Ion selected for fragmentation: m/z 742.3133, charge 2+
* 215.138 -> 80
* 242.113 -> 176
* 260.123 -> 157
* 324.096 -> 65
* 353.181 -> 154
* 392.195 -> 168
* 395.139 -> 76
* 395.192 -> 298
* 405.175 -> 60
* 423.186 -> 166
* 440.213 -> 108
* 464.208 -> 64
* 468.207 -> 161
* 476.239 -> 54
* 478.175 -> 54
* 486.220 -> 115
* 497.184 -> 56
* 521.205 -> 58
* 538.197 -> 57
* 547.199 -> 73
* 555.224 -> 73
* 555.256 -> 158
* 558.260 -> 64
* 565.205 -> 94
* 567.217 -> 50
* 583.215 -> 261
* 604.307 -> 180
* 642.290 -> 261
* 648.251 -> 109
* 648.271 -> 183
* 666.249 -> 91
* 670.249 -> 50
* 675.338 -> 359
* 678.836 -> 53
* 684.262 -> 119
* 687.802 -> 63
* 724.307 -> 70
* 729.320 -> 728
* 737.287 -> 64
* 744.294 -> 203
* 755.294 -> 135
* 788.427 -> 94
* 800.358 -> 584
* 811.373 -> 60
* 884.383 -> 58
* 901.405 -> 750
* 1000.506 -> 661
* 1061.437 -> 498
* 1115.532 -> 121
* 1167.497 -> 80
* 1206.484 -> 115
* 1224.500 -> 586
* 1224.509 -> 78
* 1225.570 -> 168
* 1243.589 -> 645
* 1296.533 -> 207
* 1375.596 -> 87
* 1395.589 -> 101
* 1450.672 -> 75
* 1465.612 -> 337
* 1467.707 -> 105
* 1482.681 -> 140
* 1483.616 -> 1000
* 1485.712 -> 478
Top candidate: STAYC[Carbamidomethyl]TASSYNMK
Est. probability: 0.99
Modifications: carbamidomethylation on C5
Molecular formula: C61H94N16O23S2
Monoisotopic mass: 1482.6119 Da
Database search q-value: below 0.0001
From protein: Sporulation protein RMD1 (RMD1, Q03441)
Position in protein: 130-142
Observed mass: 1482.612 Da
Fragment assignments:
b3-H2O 242.113
b3 260.123
y3 392.195
AYC[Carbamidomethyl] internal 395.139
a4 395.192
b4-H2O 405.175
b4 423.186
a5 555.224
y4 555.256
b5-H2O 565.205
b5 583.215
y5 642.290
y11++ 648.271
b6-H2O 666.249
b6 684.262
y6 729.320
b7-H2O 737.287
b7 755.294
y7 800.358
y8-NH3 884.383
y8 901.405
y9 1061.437
y10 1224.500
precursor 1483.616

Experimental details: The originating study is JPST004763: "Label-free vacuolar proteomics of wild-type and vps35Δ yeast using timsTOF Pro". Biological source: Saccharomyces cerevisiae. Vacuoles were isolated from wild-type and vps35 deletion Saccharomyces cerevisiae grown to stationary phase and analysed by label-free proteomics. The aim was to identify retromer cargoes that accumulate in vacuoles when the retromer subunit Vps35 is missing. Conditions of this sample: strain: BY4741; material: isolated vacuoles; genotype: vps35 deletion; time: stationary phase. Peptides were produced with trypsin as the protease. Which instrument? timsTOF Pro.